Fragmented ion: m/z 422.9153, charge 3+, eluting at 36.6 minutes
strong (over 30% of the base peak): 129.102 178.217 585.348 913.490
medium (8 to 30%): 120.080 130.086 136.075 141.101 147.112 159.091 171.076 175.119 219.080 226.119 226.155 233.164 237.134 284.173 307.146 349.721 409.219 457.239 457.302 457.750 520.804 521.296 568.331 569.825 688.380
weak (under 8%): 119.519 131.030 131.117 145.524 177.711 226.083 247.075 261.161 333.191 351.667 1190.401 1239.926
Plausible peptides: {"KPKPQINQWK": "firm"}
Theoretical neutral mass: 1265.7244 Da | Share of listed intensity explained: 41% | Bonds covered: 6 of 9 | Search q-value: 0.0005 | From protein: RNA-binding protein 28 (RBM28, Q9NW13) | Taxon: Homo sapiens | Residues whose order the peaks leave open: P4-Q5, I6-Q8
Peaks accounted for: y1 147.112 | y2 333.191 | y5 688.380 | y7 913.490 | y8++ 521.296 | y9++ 569.825 | b2 226.155 | y1-H2O 129.102 | y1-NH3 130.086 | imm W 159.091

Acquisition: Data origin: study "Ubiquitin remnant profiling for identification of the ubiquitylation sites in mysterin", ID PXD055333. Taxon: Homo sapiens. Conditions of this sample: strain: HEK293T; material: cells; genotype: mysterin wild type overexpression; extract: K-ε-GG ubiquitin remnant peptide enrichment. Cleaved with trypsin. The spectra come from Orbitrap Fusion Lumos, and fragmentation was by HCD.